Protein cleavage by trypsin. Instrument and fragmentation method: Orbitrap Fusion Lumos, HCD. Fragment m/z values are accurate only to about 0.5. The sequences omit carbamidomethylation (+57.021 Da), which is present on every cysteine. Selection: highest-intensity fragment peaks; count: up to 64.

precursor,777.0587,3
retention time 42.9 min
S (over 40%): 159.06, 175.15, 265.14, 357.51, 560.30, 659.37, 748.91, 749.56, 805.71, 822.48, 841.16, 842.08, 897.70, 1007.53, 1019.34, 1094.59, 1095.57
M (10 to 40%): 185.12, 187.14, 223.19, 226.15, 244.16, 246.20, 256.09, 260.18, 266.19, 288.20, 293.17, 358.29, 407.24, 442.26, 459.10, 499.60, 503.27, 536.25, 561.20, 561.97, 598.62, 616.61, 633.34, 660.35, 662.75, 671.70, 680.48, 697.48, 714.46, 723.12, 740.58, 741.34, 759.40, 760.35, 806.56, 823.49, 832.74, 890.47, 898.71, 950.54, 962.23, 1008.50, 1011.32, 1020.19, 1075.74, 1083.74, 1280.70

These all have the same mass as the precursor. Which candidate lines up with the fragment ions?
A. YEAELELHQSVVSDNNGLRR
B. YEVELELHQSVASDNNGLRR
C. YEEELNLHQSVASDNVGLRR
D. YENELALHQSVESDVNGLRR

The answer is D, YENELALHQSVESDVNGLRR. Matching the b and y ions to the spectrum gives 5 for A, 4 for B, 9 for C and 16 for D.

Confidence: 99%
Matched peaks: y1 at 175.15; y6 at 714.46; y11++ at 616.61; y12++ at 680.48; y13++ at 748.91; y14++ at 805.71; y15++ at 841.16; y16++ at 897.70; y17++ at 962.23; y18++ at 1019.34; y19++ at 1083.74; y19+++ at 723.12; b2 at 293.17; b3 at 407.24; b4 at 536.25; y6-NH3 at 697.48; a2 at 265.14